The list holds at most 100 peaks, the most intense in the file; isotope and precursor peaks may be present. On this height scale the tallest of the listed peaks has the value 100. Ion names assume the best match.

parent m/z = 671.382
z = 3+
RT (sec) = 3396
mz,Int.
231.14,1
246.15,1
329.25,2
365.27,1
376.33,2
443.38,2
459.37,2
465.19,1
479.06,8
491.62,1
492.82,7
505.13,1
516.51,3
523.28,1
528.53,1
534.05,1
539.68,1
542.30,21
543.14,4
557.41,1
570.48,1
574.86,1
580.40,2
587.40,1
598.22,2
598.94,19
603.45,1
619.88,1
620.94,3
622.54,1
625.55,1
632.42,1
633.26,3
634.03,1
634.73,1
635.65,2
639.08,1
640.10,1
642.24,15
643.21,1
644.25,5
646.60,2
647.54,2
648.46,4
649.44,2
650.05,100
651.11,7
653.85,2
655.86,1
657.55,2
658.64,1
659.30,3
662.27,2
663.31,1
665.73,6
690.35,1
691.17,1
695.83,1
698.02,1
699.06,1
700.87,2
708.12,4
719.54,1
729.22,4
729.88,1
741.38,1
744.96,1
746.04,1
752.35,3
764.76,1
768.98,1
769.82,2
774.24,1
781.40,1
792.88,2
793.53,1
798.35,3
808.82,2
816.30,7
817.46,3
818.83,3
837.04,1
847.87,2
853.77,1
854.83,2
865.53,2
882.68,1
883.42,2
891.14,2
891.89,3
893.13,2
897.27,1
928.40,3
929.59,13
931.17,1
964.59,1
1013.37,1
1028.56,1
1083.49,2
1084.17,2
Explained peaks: 580.40 [y3]; 729.22 [y4]; 816.30 [y5]; 929.59 [y6]; 492.82 [b5²⁺]; 1083.49 [b6]; 542.30 [b6²⁺]; 642.24 [b8²⁺]; 818.83 [b11²⁺]; 598.94 [b7²⁺ or y9-H2O²⁺]; 817.46 [y5+i]
Peptide: (tmt)-K(tmt)PNSVVISC(mmts)GM(ox)K(tmt)
Estimated confidence: secure
Could also be: none in contention
Elemental formula: C78[13C]12H157N18[15N]3O23S3; Intensity explained: 27%; Protein match: Developmentally-regulated GTP-binding protein 2 (DRG2, P55039); Protein positions: 262-273; Taxon: Homo sapiens

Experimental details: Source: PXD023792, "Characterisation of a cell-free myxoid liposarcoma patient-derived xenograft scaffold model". Sample from Homo sapiens. Digestion protease: trypsin. Note that the data were acquired on Orbitrap Fusion with CID fragmentation. The fragment scans are low resolution (about ±0.5 m/z).